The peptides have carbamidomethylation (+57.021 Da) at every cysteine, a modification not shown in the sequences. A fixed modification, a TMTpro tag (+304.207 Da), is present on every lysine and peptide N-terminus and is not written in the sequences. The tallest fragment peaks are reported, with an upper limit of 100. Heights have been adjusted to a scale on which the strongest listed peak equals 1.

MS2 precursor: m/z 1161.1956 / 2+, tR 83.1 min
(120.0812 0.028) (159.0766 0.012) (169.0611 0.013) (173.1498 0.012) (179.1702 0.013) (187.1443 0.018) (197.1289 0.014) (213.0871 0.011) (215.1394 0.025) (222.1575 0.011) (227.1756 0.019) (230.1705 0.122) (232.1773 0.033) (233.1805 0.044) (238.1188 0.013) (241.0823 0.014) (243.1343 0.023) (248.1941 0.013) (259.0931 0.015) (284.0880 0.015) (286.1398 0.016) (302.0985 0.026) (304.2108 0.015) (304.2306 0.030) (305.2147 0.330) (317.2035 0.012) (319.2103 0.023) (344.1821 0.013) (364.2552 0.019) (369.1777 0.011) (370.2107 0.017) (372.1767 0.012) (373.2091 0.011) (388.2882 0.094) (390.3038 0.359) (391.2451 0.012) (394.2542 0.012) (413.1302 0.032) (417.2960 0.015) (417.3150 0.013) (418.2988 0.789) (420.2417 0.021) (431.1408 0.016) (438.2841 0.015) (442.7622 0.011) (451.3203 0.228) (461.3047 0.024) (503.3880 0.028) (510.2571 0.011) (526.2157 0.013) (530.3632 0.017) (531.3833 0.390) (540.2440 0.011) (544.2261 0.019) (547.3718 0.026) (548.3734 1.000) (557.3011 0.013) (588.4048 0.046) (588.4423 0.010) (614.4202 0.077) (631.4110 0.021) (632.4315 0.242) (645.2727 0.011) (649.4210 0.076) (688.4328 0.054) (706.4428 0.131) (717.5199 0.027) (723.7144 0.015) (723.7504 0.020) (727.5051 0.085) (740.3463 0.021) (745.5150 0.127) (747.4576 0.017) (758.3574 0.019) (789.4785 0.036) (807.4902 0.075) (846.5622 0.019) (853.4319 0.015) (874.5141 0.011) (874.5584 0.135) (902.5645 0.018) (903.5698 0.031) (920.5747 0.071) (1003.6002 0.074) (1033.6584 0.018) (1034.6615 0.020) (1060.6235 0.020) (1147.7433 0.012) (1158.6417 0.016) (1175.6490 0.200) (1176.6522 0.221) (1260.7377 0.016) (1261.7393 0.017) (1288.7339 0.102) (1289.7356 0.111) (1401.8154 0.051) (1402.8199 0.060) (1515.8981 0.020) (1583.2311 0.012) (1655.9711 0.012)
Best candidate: IITLEEGDLILTGTPK, 0.99
Mods: only the fixed ones | Theoretical neutral mass: 2320.3751 Da | Mass error: +0.7 ppm | Explained intensity: 84% | Bonds covered: 15 of 15 | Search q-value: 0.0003 | Taxon: Rattus norvegicus | Observed mass: 2320.377 Da | Residues the ladder does not order: none
Interpreted peaks: 451.3203 is y1+; 548.3734 is y2+; 649.4210 is y3+; 706.4428 is y4+; 807.4902 is y5+; 920.5747 is y6+; 1033.6584 is y7+; 418.2988 is b1+; 531.3833 is b2+; 632.4315 is b3+; 745.5150 is b4+; 874.5584 is b5+; 1003.6002 is b6+; 1060.6235 is b7+; 1175.6490 is b8+; 1288.7339 is b9+; 1401.8154 is b10+; 530.3632 is y2-H2O+; 631.4110 is y3-H2O+; 688.4328 is y4-H2O+; 789.4785 is y5-H2O+; 902.5645 is y6-H2O+; 614.4202 is b3-H2O+; 727.5051 is b4-H2O+; 390.3038 is a1+; 503.3880 is a2+; 717.5199 is a4+; 846.5622 is a5+; 1260.7377 is a9+; 159.0766 is int(TG); 187.1443 is int(IT-CO); 197.1289 is int(IT-H2O); 215.1394 is int(IT); 227.1756 is int(LI); 241.0823 is int(EE-H2O); 243.1343 is int(LE); 259.0931 is int(EE); 284.0880 is int(EGD-H2O); 286.1398 is int(GDL); 302.0985 is int(EGD); 344.1821 is int(TLE); 372.1767 is int(LEE); 373.2091 is int(LTGT); 431.1408 is int(EEGD); 305.2147 is cleaved tag; 1034.6615 is y7+ 13C; 1176.6522 is b8+ 13C; 1261.7393 is a9+ 13C; 1289.7356 is b9+ 13C; 1402.8199 is b10+ 13C

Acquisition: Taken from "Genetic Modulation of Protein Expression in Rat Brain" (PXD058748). The sample was obtained from Rattus norvegicus. Recorded for this sample: material: whole brain. Proteins were proteolysed with trypsin. Peptides were fragmented with HCD and the spectra were recorded on Orbitrap Fusion.